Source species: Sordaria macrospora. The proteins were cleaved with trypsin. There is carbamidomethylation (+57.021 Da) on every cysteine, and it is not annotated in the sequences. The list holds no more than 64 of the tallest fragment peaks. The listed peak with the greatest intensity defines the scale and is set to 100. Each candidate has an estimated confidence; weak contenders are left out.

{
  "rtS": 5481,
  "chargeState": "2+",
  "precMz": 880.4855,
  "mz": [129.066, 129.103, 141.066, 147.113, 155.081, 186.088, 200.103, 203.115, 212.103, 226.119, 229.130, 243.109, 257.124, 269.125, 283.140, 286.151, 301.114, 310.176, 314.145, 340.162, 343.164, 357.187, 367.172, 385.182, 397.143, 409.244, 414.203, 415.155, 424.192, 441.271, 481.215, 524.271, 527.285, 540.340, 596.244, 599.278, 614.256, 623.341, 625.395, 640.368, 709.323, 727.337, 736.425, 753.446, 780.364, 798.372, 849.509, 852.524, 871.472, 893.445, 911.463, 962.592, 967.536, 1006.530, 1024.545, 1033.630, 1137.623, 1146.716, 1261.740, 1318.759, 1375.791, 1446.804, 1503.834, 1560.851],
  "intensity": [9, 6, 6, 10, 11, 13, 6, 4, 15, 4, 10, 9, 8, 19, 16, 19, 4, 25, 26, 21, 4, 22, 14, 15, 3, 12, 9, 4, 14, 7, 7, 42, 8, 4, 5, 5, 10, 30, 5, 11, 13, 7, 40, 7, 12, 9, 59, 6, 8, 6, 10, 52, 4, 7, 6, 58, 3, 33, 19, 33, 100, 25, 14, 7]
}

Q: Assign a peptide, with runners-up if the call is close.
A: AGAGGAGGDLAILLVDVYK 99%

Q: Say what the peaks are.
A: 129.07: b2 | 129.10: y1-H2O | 147.11: y1 | 186.09: int GAG | 200.10: b3 | 229.13: a4 | 243.11: int GAGG | 257.12: b4 | 286.15: a5 | 301.11: int AGGD | 310.18: y2 | 314.15: b5 | 357.19: a6 | 367.17: b6-H2O | 385.18: b6 | 409.24: y3 | 424.19: b7-H2O | 441.27: int LLVD | 481.22: b8-H2O | 524.27: y4 | 596.24: b9-H2O | 614.26: b9 | 623.34: y5 | 709.32: b10-H2O | 727.34: b10 | 736.43: y6 | 780.36: b11-H2O | 798.37: b11 | 849.51: y7 | 871.47: parent-H2O^2 | 893.45: b12-H2O | 911.46: b12 | 962.59: y8 | 1006.53: b13-H2O | 1024.55: b13 | 1033.63: y9 | 1137.62: b14 | 1146.72: y10 | 1261.74: y11 | 1318.76: y12 | 1375.79: y13 | 1446.80: y14 | 1503.83: y15 | 1560.85: y16

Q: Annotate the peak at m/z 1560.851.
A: Assignment for m/z 1560.851: y16, i.e. the last 16 residues (GGAGGDLAILLVDVYK), charge 1+.

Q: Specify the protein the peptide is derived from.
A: DUF410 domain protein (SMACR_07550, A0A8S8ZUD2), residues 65 to 83.

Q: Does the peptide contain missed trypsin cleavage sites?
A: No missed cleavages.

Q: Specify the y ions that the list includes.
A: y1, y2, y3, y4, y5, y6, y7, y8, y9, y10, y11, y12, y13, y14, y15 and y16.